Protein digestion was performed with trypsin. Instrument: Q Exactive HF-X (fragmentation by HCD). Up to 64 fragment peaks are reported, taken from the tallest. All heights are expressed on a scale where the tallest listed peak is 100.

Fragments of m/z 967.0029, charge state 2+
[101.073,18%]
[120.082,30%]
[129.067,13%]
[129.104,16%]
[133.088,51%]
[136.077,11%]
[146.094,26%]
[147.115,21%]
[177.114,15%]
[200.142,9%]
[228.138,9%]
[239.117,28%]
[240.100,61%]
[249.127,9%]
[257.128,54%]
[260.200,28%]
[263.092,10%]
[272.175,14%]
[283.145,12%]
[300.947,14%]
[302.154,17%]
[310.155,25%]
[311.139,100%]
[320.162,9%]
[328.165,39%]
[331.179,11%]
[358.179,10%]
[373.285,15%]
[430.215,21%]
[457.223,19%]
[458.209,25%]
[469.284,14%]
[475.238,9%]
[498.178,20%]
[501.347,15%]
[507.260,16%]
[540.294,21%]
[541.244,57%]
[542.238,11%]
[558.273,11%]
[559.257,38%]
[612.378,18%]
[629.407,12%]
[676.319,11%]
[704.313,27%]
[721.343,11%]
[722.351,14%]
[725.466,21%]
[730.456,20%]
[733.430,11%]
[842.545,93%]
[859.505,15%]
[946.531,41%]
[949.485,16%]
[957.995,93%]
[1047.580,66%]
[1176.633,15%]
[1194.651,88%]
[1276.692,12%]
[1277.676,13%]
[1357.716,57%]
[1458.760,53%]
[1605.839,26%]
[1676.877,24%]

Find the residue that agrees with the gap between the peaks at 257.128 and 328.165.
They sit 71.037 apart, and that matches alanine (A) (residue mass 71.037).

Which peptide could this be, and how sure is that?
QQAFTYFTSETQQILK (confidence 0.99)

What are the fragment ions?
a1 101.073; immonium F 120.082; y1-H2O 129.104; immonium Y 136.077; y1 147.115; b2-H2O 239.117; b2-NH3 240.100; internal-FT 249.127; b2 257.128; y2 260.200; internal-AFT-H2O 302.154; b3-H2O 310.155; b3-NH3 311.139; internal-AFT 320.162; b3 328.165; internal-TQQ 358.179; y3 373.285; b4-H2O 457.223; b4-NH3 458.209; b4 475.238; y4 501.347; b5-H2O 558.273; b5-NH3 559.257; y5-NH3 612.378; y5 629.407; b6-H2O 721.343; y6 730.456; y7 859.505; y8 946.531; p-H2O++ 957.995; y9 1047.580; y10-H2O 1176.633; y10 1194.651; y11 1357.716; y12 1458.760; y13 1605.839; y14 1676.877

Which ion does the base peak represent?
Ion b3-NH3 is the peak at m/z 311.139: the first 3 residues (QQA), charge 1+ after loss of ammonia.